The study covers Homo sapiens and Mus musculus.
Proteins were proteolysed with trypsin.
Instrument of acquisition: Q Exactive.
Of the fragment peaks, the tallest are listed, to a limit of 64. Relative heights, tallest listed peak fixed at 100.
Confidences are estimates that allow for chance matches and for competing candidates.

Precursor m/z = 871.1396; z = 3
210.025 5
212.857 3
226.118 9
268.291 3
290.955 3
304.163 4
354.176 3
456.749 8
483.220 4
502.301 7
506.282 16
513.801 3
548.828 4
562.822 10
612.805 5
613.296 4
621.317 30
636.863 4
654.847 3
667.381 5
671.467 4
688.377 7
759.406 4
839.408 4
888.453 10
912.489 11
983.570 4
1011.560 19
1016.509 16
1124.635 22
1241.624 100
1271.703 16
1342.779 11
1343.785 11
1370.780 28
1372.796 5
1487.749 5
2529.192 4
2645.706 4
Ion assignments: 304.16 y2+ +ER; 502.30 y4+ +VV; 688.38 y5+ +W; 759.41 y6+ +A; 888.45 y7+ +E; 1016.51 y8+ +Q; 1241.62 y10+ +PQ; 621.32 y10++; 1487.75 y12+ +FV; 912.49 b9+; 456.75 b9++; 1011.56 b10+ +V; 506.28 b10++; 1124.64 b11+ +L; 562.82 b11++; 1271.70 b12+ +F; 1370.78 b13+ +V; 612.81 y10-NH3++; 1342.78 a13+; 226.12 int PQ; 354.18 int PQQ; 483.22 int PQQE; 1343.79 a13+ isotope
Interpretation: SSGLPRNTVVLFVPQQEAWVVER
Estimated probability: 0.99
Not ruled out: -
PTMs: none
Chemical formula: C118H187N33O34
Calculated monoisotopic mass: 2610.3918 Da
Backbone bonds with an ion: 11 of 22
Protein: Stomatin-like protein 2, mitochondrial (STOML2, Q9UJZ1)
Location: 29-51
Taxon: Homo sapiens
Precursor neutral mass: 2610.397 Da
Order taken from the database: S1-V9, P14-Q15, E22-R23